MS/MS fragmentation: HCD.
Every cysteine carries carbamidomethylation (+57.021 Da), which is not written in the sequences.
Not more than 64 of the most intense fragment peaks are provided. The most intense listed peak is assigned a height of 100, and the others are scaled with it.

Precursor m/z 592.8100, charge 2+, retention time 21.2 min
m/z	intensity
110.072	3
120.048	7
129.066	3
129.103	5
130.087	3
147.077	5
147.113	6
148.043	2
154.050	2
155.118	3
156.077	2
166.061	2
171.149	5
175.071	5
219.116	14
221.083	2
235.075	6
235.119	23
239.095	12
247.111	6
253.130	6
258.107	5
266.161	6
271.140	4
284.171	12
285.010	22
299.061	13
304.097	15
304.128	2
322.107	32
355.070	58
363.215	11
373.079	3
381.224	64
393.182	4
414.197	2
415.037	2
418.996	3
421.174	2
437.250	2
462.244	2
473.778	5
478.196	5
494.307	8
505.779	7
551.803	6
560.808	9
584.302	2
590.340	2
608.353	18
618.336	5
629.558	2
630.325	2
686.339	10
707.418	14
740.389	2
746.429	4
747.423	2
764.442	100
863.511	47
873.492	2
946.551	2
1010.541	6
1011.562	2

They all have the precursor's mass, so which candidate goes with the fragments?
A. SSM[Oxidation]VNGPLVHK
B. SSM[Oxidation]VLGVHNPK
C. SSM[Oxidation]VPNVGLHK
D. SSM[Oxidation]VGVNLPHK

The answer is D. Looking at matched b and y ions, we get 9 for A, 8 for B, 9 for C and 14 for D.

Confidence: 99%
Annotated peaks: 110.072 -> imm H, 129.103 -> y1-H2O, 130.087 -> y1-NH3, 147.077 -> a2, 147.113 -> y1, 175.071 -> b2, 219.116 -> int(M[Oxidation]V-CO), 235.075 -> int(SM[Oxidation]), 235.119 -> int(PH), 247.111 -> int(M[Oxidation]V), 258.107 -> b3-CH4SO, 266.161 -> y2-H2O, 271.140 -> int(GVN), 284.171 -> y2, 304.097 -> b3-H2O, 322.107 -> b3, 363.215 -> y3-H2O, 381.224 -> y3, 393.182 -> a4, 414.197 -> b5-CH4SO, 421.174 -> b4, 462.244 -> int(NLPH), 473.778 -> y9-CH4SO++, 478.196 -> b5, 494.307 -> y4, 505.779 -> y9++, 560.808 -> p-CH4SO++, 584.302 -> p-NH3++, 608.353 -> y5, 707.418 -> y6, 740.389 -> b8-CH4SO, 764.442 -> y7, 863.511 -> y8, 946.551 -> y9-CH4SO, 1010.541 -> y9